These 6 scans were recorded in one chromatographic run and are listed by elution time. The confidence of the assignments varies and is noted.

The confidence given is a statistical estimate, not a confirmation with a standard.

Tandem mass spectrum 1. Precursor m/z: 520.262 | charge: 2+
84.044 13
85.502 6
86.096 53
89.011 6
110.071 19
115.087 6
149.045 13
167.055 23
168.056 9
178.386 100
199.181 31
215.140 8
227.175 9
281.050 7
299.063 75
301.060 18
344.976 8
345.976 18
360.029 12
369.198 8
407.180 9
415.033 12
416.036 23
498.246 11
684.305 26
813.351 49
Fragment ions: 369.20 -> y2 +H[+57.0215]R | 498.25 -> y3 +E | 684.31 -> y5 +GE | 813.35 -> y6 +E | 407.18 -> y6^2 | 227.18 -> b2 +LL | 199.18 -> a2 | 84.04 -> Imm-E-18 | 86.10 -> Imm-L/I | 110.07 -> Imm-H
Sequence: LLEGEEH[+57.0215]R, 0.60 or another sequence or form, 0.40

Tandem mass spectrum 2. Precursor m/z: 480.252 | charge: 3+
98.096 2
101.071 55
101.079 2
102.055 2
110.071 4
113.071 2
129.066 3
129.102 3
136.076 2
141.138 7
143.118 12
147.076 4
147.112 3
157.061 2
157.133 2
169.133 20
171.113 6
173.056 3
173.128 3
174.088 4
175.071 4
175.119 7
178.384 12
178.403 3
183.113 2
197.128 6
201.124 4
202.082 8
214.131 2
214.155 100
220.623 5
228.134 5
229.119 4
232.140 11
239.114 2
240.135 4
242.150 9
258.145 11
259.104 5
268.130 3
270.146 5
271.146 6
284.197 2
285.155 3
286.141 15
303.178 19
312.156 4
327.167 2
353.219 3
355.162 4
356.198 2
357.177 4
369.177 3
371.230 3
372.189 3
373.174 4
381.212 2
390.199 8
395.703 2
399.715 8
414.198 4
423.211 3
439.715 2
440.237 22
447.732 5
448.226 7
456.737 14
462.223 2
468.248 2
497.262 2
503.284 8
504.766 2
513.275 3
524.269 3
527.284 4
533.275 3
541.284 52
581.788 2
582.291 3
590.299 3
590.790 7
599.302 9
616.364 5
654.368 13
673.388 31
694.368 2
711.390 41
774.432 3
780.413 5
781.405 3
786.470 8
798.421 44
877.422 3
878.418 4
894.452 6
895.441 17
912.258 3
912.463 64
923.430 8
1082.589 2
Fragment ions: 175.12 -> y1 +R | 232.14 -> y2 +G | 303.18 -> y3 +A | 440.24 -> y4 +H | 220.62 -> y4^2 | 541.28 -> y5 +T | 271.15 -> y5^2 | 654.37 -> y6 +I | 711.39 -> y7 +G | 356.20 -> y7^2 | 798.42 -> y8 +S | 399.72 -> y8^2 | 912.46 -> y9 +N | 456.74 -> y9^2 | 513.28 -> y10^2 +I | 599.30 -> y12^2 +DG | 129.07 -> b1 +[+57.0215]-A | 242.15 -> b2 +L | 357.18 -> b3 +D | 414.20 -> b4 +G | 527.28 -> b5 +I | 214.13 -> y2-18 | 423.21 -> y4-17 | 694.37 -> y7-17 | 780.41 -> y8-18 | 894.45 -> y9-18 | 895.44 -> y9-17 | 447.73 -> y9-18^2 | 448.23 -> y9-17^2 | 504.77 -> y10-17^2 | 533.28 -> y11-17^2 | 590.30 -> y12-18^2 | 590.79 -> y12-17^2 | 101.07 -> a1 | 214.16 -> a2 | 143.12 -> internal GI-28 | 171.11 -> internal GI | 173.06 -> internal DG | 174.09 -> internal NS-28 | 201.12 -> internal LD-28 | 202.08 -> internal NS | 228.13 -> internal IN | 229.12 -> internal LD | 239.11 -> internal TH | 240.14 -> internal SGI-18 | 258.15 -> internal SGI | 259.10 -> internal NSG | 285.16 -> internal GIN | 286.14 -> internal LDG | 372.19 -> internal GINS | 110.07 -> Imm-H
Sequence: [+57.0215]-ALDGINSGITHAGR, 0.90

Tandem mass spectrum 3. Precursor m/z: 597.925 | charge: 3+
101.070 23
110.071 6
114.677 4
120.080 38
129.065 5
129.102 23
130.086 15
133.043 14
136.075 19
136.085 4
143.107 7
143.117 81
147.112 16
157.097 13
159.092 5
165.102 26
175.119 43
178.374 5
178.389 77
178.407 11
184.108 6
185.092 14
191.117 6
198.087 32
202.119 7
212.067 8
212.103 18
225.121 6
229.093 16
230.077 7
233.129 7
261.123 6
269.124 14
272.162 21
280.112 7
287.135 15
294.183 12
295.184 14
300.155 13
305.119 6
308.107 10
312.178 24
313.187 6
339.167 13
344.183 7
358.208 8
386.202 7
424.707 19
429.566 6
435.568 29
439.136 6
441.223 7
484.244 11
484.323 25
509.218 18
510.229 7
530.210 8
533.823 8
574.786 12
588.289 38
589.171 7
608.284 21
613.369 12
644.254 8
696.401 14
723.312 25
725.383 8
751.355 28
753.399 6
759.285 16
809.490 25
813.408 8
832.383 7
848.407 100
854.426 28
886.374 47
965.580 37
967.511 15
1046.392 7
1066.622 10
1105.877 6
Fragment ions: 175.12 -> y1 +R | 312.18 -> y2 +H | 441.22 -> y3 +E | 588.29 -> y4 +F | 751.36 -> y5 +Y | 848.41 -> y6 +P | 424.71 -> y6^2 | 300.16 -> b2 +[+57.0215]-IE | 530.21 -> b4 +DD | 644.25 -> b5 +N | 759.29 -> b6 +D | 143.12 -> a1 | 272.16 -> a2 | 110.07 -> Imm-H | 120.08 -> Imm-F | 136.08 -> Imm-Y
Sequence: [+57.0215]-IEDDNDNAPYFEHR, 0.65 or IE[+57.0215]DDNDNAPYFEHR, 0.05 or another sequence or form, 0.30

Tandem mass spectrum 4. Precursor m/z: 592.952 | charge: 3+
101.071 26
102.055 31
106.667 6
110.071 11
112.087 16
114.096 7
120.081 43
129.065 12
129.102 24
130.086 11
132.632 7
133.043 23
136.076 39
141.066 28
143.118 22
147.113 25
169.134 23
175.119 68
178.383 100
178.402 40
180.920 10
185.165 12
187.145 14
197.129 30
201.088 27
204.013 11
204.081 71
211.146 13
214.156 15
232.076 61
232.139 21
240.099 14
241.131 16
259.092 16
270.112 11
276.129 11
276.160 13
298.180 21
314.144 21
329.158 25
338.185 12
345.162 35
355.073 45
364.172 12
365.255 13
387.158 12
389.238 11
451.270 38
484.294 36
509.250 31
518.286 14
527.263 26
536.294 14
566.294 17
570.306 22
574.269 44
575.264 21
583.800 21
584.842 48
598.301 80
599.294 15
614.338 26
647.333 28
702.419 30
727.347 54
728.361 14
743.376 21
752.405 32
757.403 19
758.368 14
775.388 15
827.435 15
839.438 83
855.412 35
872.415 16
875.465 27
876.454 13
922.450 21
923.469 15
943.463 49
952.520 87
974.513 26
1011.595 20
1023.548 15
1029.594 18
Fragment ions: 147.11 -> y1 +K | 276.16 -> y2 +E | 389.24 -> y3 +L | 518.29 -> y4 +E | 647.33 -> y5 +E | 775.39 -> y6 +Q | 922.45 -> y7 +F | 329.16 -> b2 +[+57.0215]-RD | 527.26 -> b4 +PT | 598.30 -> b5 +A | 727.35 -> b6 +E | 364.17 -> b6^2 | 855.41 -> b7 +Q | 129.10 -> y1-18 | 130.09 -> y1-17 | 758.37 -> y6-17 | 509.25 -> b4-18 | 570.31 -> a5 | 101.07 -> Imm-Q | 102.06 -> Imm-E | 112.09 -> Imm-R-17 | 120.08 -> Imm-F
Sequence: [+57.0215]-RDPTAEQFQEELEK, 0.70 or another sequence or form, 0.30

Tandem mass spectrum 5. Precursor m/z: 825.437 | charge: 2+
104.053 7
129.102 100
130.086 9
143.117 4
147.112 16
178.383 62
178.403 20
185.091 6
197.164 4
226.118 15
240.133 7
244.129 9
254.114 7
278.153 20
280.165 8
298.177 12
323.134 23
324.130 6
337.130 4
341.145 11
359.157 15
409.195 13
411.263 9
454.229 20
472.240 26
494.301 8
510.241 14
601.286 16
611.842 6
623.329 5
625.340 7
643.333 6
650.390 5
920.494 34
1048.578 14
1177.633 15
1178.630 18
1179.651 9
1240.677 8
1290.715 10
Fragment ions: 147.11 -> y1 +K | 278.15 -> y2 +M | 409.20 -> y3 +M | 510.24 -> y4 +T | 623.33 -> y5 +L | 920.49 -> y8 +PSL | 1177.63 -> y10 +EK | 1290.72 -> y11 +I | 359.16 -> b3 +DDK | 472.24 -> b4 +I | 601.29 -> b5 +E | 1240.68 -> b11 | 129.10 -> y1-18 | 130.09 -> y1-17 | 341.15 -> b3-18 | 454.23 -> b4-18 | 611.84 -> b11-18^2 | 185.09 -> internal PS | 244.13 -> internal DK | 280.17 -> internal PSL-18 | 298.18 -> internal PSL | 411.26 -> internal PSLL | 104.05 -> Imm-M | 1178.63 -> y10 isotope
Sequence: DDKIEKPSLLTMMK selected as M+1, 0.99

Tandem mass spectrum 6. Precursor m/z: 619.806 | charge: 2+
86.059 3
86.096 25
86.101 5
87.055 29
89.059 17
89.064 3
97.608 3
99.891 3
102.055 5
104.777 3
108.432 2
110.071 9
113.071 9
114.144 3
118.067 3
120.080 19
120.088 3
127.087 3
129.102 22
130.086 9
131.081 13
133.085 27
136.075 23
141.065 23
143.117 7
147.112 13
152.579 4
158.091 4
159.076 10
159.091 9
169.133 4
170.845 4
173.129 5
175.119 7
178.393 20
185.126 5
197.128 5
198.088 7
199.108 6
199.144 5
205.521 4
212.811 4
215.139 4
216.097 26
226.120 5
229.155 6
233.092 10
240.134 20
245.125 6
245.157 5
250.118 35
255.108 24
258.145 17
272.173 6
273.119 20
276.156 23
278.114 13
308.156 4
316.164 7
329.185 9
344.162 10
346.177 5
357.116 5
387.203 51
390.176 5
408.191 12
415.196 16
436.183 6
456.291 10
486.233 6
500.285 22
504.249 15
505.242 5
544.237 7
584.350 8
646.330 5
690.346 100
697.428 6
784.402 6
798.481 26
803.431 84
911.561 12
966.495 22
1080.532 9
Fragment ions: 147.11 -> y1 +K | 276.16 -> y2 +E | 690.35 -> y6 | 803.43 -> y7 +L | 966.50 -> y8 +Y | 1080.53 -> y9 +N | 159.08 -> b2 +GT | 273.12 -> b3 +N | 436.18 -> b4 +Y | 129.10 -> y1-18 | 130.09 -> y1-17 | 258.15 -> y2-18 | 141.07 -> b2-18 | 255.11 -> b3-18 | 131.08 -> a2 | 245.13 -> a3 | 408.19 -> a4 | 198.09 -> internal TN-18 | 216.10 -> internal TN | 250.12 -> internal NY-28 | 278.11 -> internal NY | 344.16 -> internal D[-18.0106]VF | 415.20 -> internal AD[-18.0106]VF | 86.10 -> Imm-L/I | 87.06 -> Imm-N | 102.06 -> Imm-E | 120.08 -> Imm-F | 136.08 -> Imm-Y
Sequence: GTNYLAD[-18.0106]VFEK, 0.70 or GTNYLADVFE[-18.0106]K, 0.15 or another sequence or form, 0.15

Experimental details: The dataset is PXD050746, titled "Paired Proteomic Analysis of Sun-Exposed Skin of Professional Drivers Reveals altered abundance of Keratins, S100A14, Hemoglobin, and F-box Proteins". Taxon: Homo sapiens. Paired proteomic study of facial skin from professional drivers, whose one side of the face receives more sun through the vehicle window than the other. Each participant gave one sample from each side of the face; this dataset is the validation cohort of seven bus drivers, compared to an earlier cohort measured on another instrument. Sample details: material: facial skin (microdermabrasion sample). Peptides were produced with trypsin as the protease. Instrument and fragmentation method: Orbitrap Fusion Lumos, HCD.